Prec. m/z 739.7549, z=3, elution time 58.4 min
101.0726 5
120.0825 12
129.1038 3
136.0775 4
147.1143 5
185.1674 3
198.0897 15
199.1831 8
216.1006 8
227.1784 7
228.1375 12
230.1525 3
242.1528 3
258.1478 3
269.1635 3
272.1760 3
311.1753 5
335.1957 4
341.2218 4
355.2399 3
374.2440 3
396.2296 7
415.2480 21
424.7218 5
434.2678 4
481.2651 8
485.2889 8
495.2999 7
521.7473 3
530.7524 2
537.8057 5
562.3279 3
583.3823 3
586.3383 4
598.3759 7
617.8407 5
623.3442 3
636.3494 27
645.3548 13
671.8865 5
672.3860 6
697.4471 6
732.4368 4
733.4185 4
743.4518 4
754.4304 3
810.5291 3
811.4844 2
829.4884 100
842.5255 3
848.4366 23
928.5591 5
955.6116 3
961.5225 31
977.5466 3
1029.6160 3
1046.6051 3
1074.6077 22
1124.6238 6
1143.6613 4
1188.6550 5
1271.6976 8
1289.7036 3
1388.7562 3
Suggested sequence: RLNTTFDLLNTVPGLQVSTK
Match confidence: 0.99
Modifications: none; Chemical formula: C98H165N27O31; Monoisotopic mass: 2216.2165 Da; Explained intensity: 80%; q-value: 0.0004; Stretches of unproven order: R1-T4, F6-D7, G14-L15, S18-T19
Explained peaks: 101.07 [imm. Q]; 120.08 [imm. F]; 129.10 [y1-H2O]; 147.11 [y1]; 198.09 [internal-NT-H2O]; 199.18 [internal-LL-CO]; 216.10 [internal-NT]; 227.18 [internal-LL]; 228.14 [internal-LN]; 230.15 [y2-H2O]; 242.15 [internal-LQ]; 335.20 [y3]; 341.22 [internal-LLN]; 396.23 [internal-PGLQ]; 415.25 [y8++]; 424.72 [b7++]; 434.27 [y4]; 481.27 [b8++]; 485.29 [b4]; 495.30 [internal-PGLQV]; 537.81 [b9++]; 562.33 [y5]; 586.34 [b5]; 636.35 [b11-H2O++]; 645.35 [b11++]; 732.44 [y7]; 811.48 [y8-H2O]; 829.49 [y8]; 848.44 [b7]; 928.56 [y9]; 961.52 [b8]; 1029.62 [y10]; 1074.61 [b9]; 1143.66 [y11]; 1188.66 [b10]; 1271.70 [b11-H2O]; 1289.70 [b11]

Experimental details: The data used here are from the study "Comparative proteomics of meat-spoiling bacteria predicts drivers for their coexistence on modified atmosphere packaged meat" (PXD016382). Protein cleavage by trypsin. Acquisition: HCD on Q Exactive HF-X.